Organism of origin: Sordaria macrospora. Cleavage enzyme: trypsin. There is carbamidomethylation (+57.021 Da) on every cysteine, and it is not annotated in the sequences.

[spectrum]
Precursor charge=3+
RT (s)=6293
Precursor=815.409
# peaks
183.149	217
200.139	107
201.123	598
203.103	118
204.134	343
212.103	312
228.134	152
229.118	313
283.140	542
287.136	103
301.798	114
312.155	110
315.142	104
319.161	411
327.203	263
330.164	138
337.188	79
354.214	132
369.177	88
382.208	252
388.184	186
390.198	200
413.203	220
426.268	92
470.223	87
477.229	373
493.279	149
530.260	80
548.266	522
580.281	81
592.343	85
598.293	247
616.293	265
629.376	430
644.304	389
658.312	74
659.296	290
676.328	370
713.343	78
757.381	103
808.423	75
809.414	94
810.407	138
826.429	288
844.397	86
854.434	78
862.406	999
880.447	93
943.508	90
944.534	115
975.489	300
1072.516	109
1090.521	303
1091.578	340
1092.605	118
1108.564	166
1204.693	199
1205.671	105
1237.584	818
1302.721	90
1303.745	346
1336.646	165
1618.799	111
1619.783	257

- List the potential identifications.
  DITTGQPIPNAVFDIWQASAN(deam)GK
Posterior probability: 99%
Close rivals: none

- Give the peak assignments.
  y(8) at 862.406, y(11) at 1237.584, a(2) at 201.123, internal GQP at 283.140, y(6) at 548.266, y(3) at 319.161, internal PNAVFD at 644.304, y(5) at 477.229, y(7) at 676.328, y(2) at 204.134, b(2) at 229.118, internal PN at 212.103, y(10) at 1090.521, y(9) at 975.489, y(7)-NH3 at 659.296, b(8) at 826.429, b(6) at 616.293, internal PNAV at 382.208, b(4)-H2O at 413.203, y(4) at 390.198, internal TTGQ at 388.184, b(11) at 1108.564, y(12) at 1336.646, internal PIPNA at 493.279, b(3) at 330.164, internal TT at 203.103, b(3)-H2O at 312.155, internal WQ at 315.142, internal TGQ at 287.136, b(5)-H2O at 470.223, y(8)-H2O at 844.397, internal PIPNAV at 592.343, y(6)-H2O at 530.260, b(7) at 713.343, b(8)-H2O at 808.423, y(7)-H2O at 658.312